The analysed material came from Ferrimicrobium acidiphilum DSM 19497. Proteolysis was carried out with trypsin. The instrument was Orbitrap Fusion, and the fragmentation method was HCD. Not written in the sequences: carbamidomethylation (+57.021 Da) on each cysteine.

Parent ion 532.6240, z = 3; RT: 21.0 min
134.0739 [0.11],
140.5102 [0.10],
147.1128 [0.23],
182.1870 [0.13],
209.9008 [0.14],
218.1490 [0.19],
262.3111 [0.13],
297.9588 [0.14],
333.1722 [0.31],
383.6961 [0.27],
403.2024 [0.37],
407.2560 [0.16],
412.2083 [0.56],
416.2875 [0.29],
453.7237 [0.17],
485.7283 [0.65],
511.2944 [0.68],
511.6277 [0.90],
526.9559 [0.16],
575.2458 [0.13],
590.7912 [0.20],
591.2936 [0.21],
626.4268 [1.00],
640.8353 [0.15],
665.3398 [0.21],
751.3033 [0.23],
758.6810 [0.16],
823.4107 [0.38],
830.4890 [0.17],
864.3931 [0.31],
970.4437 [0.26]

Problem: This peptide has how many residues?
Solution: Peptide length = 14 residues.

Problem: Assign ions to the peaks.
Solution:
| m/z | ion |
|---|---|
| 147.1128 | y1 |
| 218.1490 | y2 |
| 333.1722 | b5^2 |
| 383.6961 | b6^2 |
| 403.2024 | b7-H2O^2 |
| 407.2560 | b3 |
| 412.2083 | b7^2 |
| 416.2875 | y4 |
| 485.7283 | b8^2 |
| 511.2944 | precursor-CH4SO^3 |
| 511.6277 | precursor-CH4SO^3 isotope |
| 526.9559 | precursor-NH3^3 |
| 590.7912 | b10^2 |
| 591.2936 | b10^2 isotope |
| 626.4268 | y6 |
| 665.3398 | b5 |
| 823.4107 | b7 |
| 830.4890 | y8 |
| 970.4437 | b8 |

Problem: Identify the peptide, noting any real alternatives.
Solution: RLHEETGM[Oxidation]PIVVAK
Estimated confidence: confident, 99%